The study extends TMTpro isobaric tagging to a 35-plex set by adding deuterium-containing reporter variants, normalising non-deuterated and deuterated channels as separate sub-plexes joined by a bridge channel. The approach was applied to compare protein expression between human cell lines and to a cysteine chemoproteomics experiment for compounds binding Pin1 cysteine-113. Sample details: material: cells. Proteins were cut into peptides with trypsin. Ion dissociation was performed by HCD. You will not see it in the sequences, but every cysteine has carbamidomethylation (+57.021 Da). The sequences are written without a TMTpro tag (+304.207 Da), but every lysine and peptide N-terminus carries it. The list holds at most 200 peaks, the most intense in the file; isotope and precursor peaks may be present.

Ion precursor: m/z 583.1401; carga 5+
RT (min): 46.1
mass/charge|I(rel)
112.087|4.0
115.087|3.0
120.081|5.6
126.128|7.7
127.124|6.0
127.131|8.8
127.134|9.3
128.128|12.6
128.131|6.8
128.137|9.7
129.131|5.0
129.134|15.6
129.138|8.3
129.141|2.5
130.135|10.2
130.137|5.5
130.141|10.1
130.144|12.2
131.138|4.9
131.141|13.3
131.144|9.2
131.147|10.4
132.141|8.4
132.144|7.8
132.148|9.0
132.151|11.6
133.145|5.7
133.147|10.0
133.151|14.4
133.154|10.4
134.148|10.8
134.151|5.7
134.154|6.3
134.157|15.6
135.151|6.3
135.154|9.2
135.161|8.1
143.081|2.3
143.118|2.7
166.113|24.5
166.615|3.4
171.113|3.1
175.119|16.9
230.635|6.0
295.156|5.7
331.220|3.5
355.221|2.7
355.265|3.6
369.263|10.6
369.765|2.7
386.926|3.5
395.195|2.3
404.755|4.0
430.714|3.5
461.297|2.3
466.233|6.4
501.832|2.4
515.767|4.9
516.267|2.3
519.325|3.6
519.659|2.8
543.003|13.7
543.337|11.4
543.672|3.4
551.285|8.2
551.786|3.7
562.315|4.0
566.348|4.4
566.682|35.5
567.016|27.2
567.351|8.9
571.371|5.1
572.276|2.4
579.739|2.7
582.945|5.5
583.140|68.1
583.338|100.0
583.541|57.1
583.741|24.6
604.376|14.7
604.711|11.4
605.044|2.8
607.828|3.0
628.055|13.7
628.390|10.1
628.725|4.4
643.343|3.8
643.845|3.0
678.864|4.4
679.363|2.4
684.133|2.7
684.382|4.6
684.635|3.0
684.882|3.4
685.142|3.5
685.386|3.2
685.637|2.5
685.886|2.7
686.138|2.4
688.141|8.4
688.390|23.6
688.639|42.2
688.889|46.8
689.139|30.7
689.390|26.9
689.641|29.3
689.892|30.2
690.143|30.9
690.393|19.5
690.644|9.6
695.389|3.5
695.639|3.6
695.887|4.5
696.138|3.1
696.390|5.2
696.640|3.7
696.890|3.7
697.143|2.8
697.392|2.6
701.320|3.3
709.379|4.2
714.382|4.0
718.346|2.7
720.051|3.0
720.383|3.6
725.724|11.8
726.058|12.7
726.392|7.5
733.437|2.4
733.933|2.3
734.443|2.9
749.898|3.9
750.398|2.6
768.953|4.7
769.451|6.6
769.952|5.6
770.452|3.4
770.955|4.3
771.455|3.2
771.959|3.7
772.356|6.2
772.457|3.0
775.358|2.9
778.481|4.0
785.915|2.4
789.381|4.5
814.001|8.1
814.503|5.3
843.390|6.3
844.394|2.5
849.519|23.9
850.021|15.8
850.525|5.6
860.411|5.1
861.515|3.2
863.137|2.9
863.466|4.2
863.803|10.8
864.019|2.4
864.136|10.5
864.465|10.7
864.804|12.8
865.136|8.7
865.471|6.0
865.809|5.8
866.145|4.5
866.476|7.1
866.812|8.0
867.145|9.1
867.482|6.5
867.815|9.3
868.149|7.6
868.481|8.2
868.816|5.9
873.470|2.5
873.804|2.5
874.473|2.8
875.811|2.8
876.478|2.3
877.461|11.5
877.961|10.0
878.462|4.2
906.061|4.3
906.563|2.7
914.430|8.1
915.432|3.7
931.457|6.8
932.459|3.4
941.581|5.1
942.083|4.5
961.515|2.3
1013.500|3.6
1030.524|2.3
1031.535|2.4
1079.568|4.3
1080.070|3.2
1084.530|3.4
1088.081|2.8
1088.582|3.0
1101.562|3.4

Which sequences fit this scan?
KPPARPSAAAAAIAVAAAEEERR
Assignment confidence: 0.99

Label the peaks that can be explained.
112.087 → immonium R-NH3
115.087 → int. AA-CO
126.128 → tag reporter
127.124 → tag reporter
127.131 → tag reporter
127.134 → tag reporter
128.128 → tag reporter
128.131 → tag reporter
128.137 → tag reporter
129.131 → tag reporter
129.134 → tag reporter
129.138 → tag reporter
129.141 → tag reporter
130.135 → tag reporter
130.137 → tag reporter
130.141 → tag reporter
130.144 → tag reporter
131.138 → tag reporter
131.141 → tag reporter
131.144 → tag reporter
131.147 → tag reporter
132.141 → tag reporter
132.144 → tag reporter
132.148 → tag reporter
132.151 → tag reporter
133.145 → tag reporter
133.147 → tag reporter
133.151 → tag reporter
133.154 → tag reporter
134.148 → tag reporter
134.151 → tag reporter
134.154 → tag reporter
134.157 → tag reporter
135.151 → tag reporter
135.154 → tag reporter
135.161 → tag reporter
143.081 → int. AA
143.118 → int. AV-CO
166.113 → y2++
166.615 → y2++ M+1
171.113 → int. AV
175.119 → y1
230.635 → y3++
295.156 → y4++
331.220 → y2
369.263 → b1++
369.765 → b1++ M+1
386.926 → b5+++
395.195 → y6++
430.714 → y7++
466.233 → y8++
501.832 → b4++
515.767 → y9++
516.267 → y9++ M+1
519.325 → b10+++
519.659 → b10+++ M+1
543.003 → b11+++
543.337 → b11+++ M+1
543.672 → b11+++ M+2
551.285 → y10++
551.786 → y10++ M+1
566.682 → b12+++
567.016 → b12+++ M+1
567.351 → b12+++ M+2
571.371 → b5-NH3++
572.276 → y4-NH3
579.739 → parent-NH3^5
583.140 → parent^5
583.338 → parent^5 M+1
583.541 → parent^5 M+2
583.741 → parent^5 M+3
604.376 → b13+++
604.711 → b13+++ M+1
605.044 → b13+++ M+2
607.828 → y11++
628.055 → b14+++
628.390 → b14+++ M+1
628.725 → b14+++ M+2
643.343 → y12++
643.845 → y12++ M+1
678.864 → y13++
679.363 → y13++ M+1
701.320 → y5-NH3
714.382 → y14++
718.346 → y5
725.724 → y22+++
726.058 → y22+++ M+1
726.392 → y22+++ M+2
734.443 → b9-NH3++
749.898 → y15++
750.398 → y15++ M+1
772.356 → y6-NH3
778.481 → b10++
789.381 → y6
814.001 → b11++
814.503 → b11++ M+1
843.390 → y7-NH3
844.394 → y7-NH3 M+1
849.519 → b12++
850.021 → b12++ M+1
850.525 → b12++ M+2
877.461 → y18++
877.961 → y18++ M+1
878.462 → y18++ M+2
906.061 → b13++
906.563 → b13++ M+1
914.430 → y8-NH3
915.432 → y8-NH3 M+1
931.457 → y8
932.459 → y8 M+1
941.581 → b14++
942.083 → b14++ M+1
1013.500 → y9-NH3
1030.524 → y9
1031.535 → y9 M+1
1079.568 → y22-NH3++
1080.070 → y22-NH3++ M+1
1084.530 → y10-NH3
1088.081 → y22++
1088.582 → y22++ M+1
1101.562 → y10

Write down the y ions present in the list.
y1, y2, y3, y4, y5, y6, y7, y8, y9, y10, y11, y12, y13, y14, y15, y18 and y22.

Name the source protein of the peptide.
U3 small nucleolar RNA-associated protein 18 homolog (UTP18, Q9Y5J1), residues 49 to 71.

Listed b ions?
b1, b4, b5, b10, b11, b12, b13 and b14.